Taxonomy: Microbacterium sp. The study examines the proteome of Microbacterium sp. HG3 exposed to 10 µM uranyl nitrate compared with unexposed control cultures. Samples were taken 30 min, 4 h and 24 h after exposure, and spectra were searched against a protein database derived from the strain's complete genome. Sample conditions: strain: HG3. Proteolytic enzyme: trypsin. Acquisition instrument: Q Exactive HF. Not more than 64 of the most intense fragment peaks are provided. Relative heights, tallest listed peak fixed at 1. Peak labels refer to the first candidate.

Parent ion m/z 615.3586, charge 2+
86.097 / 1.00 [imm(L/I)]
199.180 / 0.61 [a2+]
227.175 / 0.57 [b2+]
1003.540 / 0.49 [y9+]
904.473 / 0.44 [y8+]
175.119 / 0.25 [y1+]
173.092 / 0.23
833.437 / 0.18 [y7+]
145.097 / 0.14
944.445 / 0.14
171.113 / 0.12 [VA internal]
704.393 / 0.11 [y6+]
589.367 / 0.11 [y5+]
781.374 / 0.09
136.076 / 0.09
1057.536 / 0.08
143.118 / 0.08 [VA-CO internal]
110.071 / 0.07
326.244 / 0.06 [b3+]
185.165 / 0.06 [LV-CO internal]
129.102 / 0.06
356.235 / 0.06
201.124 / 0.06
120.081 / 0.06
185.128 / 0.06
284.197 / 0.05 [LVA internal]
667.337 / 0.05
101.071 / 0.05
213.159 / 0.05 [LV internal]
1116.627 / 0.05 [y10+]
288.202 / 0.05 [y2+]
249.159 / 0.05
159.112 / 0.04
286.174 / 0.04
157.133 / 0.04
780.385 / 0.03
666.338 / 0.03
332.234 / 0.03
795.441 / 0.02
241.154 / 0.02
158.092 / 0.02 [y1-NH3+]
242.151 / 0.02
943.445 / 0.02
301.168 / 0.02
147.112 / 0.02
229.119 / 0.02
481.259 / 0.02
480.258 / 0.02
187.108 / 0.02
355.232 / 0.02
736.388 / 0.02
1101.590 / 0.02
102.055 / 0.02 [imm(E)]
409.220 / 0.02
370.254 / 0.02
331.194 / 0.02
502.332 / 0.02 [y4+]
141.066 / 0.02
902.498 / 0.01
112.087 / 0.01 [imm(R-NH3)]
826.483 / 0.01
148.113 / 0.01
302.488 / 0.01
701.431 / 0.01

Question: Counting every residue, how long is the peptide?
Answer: The peptide is 11 residues long.

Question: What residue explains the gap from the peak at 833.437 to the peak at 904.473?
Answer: Delta = 71.036; match: alanine (A) (residue mass 71.037).

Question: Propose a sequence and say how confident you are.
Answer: {"ILVAEDSTLLR": "99%"}
Likely interfering peptide: TALYNWAYAR/2 at m/z 614.81, with b2+ 173.092, b3+ 286.174, y3+ 409.220, y4+ 480.258, y5+ 666.338, y7+ 943.445